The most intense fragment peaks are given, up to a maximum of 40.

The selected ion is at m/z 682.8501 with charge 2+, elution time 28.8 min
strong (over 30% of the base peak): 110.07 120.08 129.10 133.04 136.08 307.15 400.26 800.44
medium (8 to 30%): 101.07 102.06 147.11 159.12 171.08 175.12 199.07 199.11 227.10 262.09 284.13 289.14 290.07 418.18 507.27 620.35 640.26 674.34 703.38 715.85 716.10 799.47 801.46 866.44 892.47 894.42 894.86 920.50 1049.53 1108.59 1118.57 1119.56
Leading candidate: VSEESNVLC[Carbamidomethyl]LSK
Estimated probability: 0.85
Runners-up: none of these - 0.15
Mods: carbamidomethylation on C9 | Formula: C56H97N15O22S | Monoisotopic mass: 1363.6653 Da | Mass error: +14.9 ppm | Share of listed intensity explained: 29% | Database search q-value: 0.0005 | Observed mass: 1363.686 Da | Peptide ends: one end was not made by the enzyme | Residues whose order the peaks leave open: V1-E3, S5-V7, C9-S11
Peaks accounted for:
- y1, 147.11
- y4, 507.27
- y5, 620.35
- y8, 920.50
- y9, 1049.53
- y1-H2O, 129.10
- a2, 159.12
- parent-NH3^2, 674.34
- E immonium, 102.06
- C(cam) immonium, 133.04

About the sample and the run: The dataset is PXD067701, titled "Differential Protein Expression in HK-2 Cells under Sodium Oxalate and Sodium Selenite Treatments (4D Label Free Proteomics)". Sample origin: Homo sapiens. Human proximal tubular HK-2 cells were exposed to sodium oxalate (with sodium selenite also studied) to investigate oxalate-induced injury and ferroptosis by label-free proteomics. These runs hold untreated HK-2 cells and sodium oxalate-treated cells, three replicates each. Urea lysis, FASP trypsin digestion; nanoLC (EASY nLC 1200, 30 cm C18, 150 min gradient) on Q Exactive HF-X, data-dependent acquisition, HCD top 60. Conditions of this sample: strain: HK-2; material: cells. Protein digestion was performed with trypsin. Fragmented using HCD.